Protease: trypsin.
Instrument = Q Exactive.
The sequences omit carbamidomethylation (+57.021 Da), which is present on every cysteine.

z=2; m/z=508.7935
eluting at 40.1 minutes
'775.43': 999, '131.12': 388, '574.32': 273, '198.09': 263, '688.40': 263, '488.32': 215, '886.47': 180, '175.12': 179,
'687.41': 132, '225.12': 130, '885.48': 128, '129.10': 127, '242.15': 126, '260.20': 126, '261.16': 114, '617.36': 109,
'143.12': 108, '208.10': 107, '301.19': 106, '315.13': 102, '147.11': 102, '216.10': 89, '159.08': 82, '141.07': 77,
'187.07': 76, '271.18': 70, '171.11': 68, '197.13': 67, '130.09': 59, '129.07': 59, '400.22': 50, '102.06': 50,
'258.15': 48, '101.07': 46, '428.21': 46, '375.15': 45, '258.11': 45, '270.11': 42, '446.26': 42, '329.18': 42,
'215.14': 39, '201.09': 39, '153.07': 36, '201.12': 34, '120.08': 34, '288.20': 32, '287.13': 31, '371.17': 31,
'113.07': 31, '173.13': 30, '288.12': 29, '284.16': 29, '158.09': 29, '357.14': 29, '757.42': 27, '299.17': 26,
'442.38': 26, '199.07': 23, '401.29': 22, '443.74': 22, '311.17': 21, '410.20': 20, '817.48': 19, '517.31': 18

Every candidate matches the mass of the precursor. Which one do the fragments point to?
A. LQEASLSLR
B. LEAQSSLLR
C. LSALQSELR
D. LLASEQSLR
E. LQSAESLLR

Candidate E, LQSAESLLR. Matched b and y ions stand at 5 for A, 4 for B, 3 for C, 2 for D and 10 for E.

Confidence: very high, 99%
Annotation: 175.12 (y1), 288.20 (y2), 401.29 (y3), 488.32 (y4), 617.36 (y5), 688.40 (y6), 775.43 (y7), 242.15 (b2), 329.18 (b3), 400.22 (b4), 158.09 (y1-NH3), 271.18 (y2-NH3), 757.42 (y7-H2O), 885.48 (y8-H2O), 886.47 (y8-NH3), 225.12 (b2-NH3), 311.17 (b3-H2O), 301.19 (a3), 141.07 (internal-SA-H2O), 159.08 (internal-SA), 173.13 (internal-SL-CO), 198.09 (internal-QS-H2O), 201.09 (internal-AE), 201.12 (internal-SL), 216.10 (internal-QS), 270.11 (internal-SAE-H2O), 287.13 (internal-QSA), 288.12 (internal-SAE), 375.15 (internal-SAES), 101.07 (imm(Q)), 102.06 (imm(E))